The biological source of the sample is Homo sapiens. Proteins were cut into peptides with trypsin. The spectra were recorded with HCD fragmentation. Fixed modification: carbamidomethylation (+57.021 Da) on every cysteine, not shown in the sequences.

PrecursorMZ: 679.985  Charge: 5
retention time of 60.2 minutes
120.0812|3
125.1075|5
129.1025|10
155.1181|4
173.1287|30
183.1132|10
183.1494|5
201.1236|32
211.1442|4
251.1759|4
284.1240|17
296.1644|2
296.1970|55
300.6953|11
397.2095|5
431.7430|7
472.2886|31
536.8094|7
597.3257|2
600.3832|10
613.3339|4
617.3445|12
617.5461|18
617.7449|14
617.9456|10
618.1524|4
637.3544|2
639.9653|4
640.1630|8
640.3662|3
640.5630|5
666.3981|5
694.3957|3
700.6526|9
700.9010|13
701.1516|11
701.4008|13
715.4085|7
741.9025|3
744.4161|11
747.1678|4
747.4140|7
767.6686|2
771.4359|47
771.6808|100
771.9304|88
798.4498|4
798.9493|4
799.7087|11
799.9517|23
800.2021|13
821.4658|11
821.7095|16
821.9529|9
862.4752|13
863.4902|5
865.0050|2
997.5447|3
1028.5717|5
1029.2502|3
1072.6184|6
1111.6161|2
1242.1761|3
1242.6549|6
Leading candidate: LSLPADIRLPEGYLEKLTLNSPIFDKPLSR
How sure: good
PTMs: none
Intensity explained: 43%
Bonds covered: 11 of 29
From protein: Cyclin-dependent kinase 16 (CDK16, Q00536)
Residues: 118-147
Organism: Homo sapiens
Ions assigned: b(3)-18 at 296.1970; b(2) at 201.1236; y(4) at 472.2886; a(2) at 173.1287; y(27)^5 M+1 at 617.5461; int PAD at 284.1240; y(27)^5 M+2 at 617.7449; y(7) at 862.4752; y(27)^5 at 617.3445; y(13)^2 at 744.4161; y(5)^2 at 300.6953; y(27)^5 M+3 at 617.9456; y(5) at 600.3832; b(2)-18 at 183.1132; y(28)^5 M+1 at 640.1630; y(6) at 715.4085; y(7)^2 at 431.7430; y(9)^2 at 536.8094; y(9) at 1072.6184; y(28)^5 M+3 at 640.5630; int LPAD at 397.2095; int PADIRL at 666.3981; y(28)^5 at 639.9653; y(28)^5 M+2 at 640.3662; Imm-F at 120.0812; b(6) at 597.3257; y(15)^2 at 865.0050; y(11)^2 at 637.3544